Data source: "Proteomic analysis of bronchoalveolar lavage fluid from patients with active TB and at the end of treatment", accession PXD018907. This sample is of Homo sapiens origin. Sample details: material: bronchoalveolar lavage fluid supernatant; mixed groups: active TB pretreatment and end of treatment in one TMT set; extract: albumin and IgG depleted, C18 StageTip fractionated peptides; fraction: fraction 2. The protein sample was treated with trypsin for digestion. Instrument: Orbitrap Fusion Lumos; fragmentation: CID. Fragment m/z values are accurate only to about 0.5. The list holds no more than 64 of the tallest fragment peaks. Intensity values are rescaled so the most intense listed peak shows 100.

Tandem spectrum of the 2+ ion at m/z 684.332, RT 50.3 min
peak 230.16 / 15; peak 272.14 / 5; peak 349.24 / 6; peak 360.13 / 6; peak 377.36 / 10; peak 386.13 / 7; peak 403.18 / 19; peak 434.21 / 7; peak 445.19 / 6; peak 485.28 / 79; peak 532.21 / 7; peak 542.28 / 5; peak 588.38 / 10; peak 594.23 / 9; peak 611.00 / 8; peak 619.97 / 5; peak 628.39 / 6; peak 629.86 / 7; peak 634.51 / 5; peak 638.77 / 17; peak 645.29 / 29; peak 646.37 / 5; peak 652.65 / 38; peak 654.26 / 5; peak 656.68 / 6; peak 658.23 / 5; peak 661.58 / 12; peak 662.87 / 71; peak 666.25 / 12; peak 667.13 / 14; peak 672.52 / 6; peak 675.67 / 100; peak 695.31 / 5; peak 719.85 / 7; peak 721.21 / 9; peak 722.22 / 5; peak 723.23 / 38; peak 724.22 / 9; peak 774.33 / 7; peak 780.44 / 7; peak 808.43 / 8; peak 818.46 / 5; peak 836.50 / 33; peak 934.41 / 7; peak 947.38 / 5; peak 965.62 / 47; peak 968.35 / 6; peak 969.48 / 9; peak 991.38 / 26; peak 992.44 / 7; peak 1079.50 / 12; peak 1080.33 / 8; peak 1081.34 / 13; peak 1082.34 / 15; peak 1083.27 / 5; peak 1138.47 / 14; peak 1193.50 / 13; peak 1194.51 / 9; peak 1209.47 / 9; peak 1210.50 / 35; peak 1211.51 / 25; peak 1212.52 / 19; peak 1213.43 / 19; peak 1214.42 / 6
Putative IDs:
- [TMT6plex]-FGC[Carbamidomethyl]EIENNR (99%)
Modifications: a TMT 6/10/11-plex tag on the N-terminus and carbamidomethylation on C3 | Chemical formula: C54[13C]4H91N16[15N]O19S | Matched intensity: 45% | Cleavages seen: 8 of 8 | Protein's organism: Homo sapiens
Matched peaks:
peak 230.16 / 15 unknown; peak 272.14 / 5 y2-NH3; peak 349.24 / 6 a1; peak 360.13 / 6 unknown; peak 377.36 / 10 b1; peak 386.13 / 7 y3-NH3; peak 403.18 / 19 y3; peak 434.21 / 7 b2; peak 445.19 / 6 unknown; peak 485.28 / 79 unknown; peak 532.21 / 7 y4; peak 542.28 / 5 unknown; peak 588.38 / 10 unknown; peak 594.23 / 9 b3; peak 611.00 / 8 unknown; peak 619.97 / 5 unknown; peak 628.39 / 6 unknown; peak 629.86 / 7 unknown; peak 634.51 / 5 unknown; peak 638.77 / 17 unknown; peak 645.29 / 29 y5; peak 646.37 / 5 y5 iso1; peak 652.65 / 38 unknown; peak 654.26 / 5 unknown; peak 656.68 / 6 unknown; peak 658.23 / 5 unknown; peak 661.58 / 12 unknown; peak 662.87 / 71 unknown; peak 666.25 / 12 unknown; peak 667.13 / 14 unknown; peak 672.52 / 6 unknown; peak 675.67 / 100 precursor-H2O++; peak 695.31 / 5 a4; peak 719.85 / 7 unknown; peak 721.21 / 9 unknown; peak 722.22 / 5 unknown; peak 723.23 / 38 b4; peak 724.22 / 9 b4 iso1; peak 774.33 / 7 y6; peak 780.44 / 7 unknown; peak 808.43 / 8 a5; peak 818.46 / 5 b5-H2O; peak 836.50 / 33 b5; peak 934.41 / 7 y7; peak 947.38 / 5 b6-H2O; peak 965.62 / 47 b6; peak 968.35 / 6 unknown; peak 969.48 / 9 unknown; peak 991.38 / 26 y8; peak 992.44 / 7 y8 iso1; peak 1079.50 / 12 b7; peak 1080.33 / 8 b7 iso1; peak 1081.34 / 13 unknown; peak 1082.34 / 15 unknown; peak 1083.27 / 5 unknown; peak 1138.47 / 14 unknown; peak 1193.50 / 13 b8; peak 1194.51 / 9 b8 iso1; peak 1209.47 / 9 unknown; peak 1210.50 / 35 unknown; peak 1211.51 / 25 unknown; peak 1212.52 / 19 unknown; peak 1213.43 / 19 unknown; peak 1214.42 / 6 unknown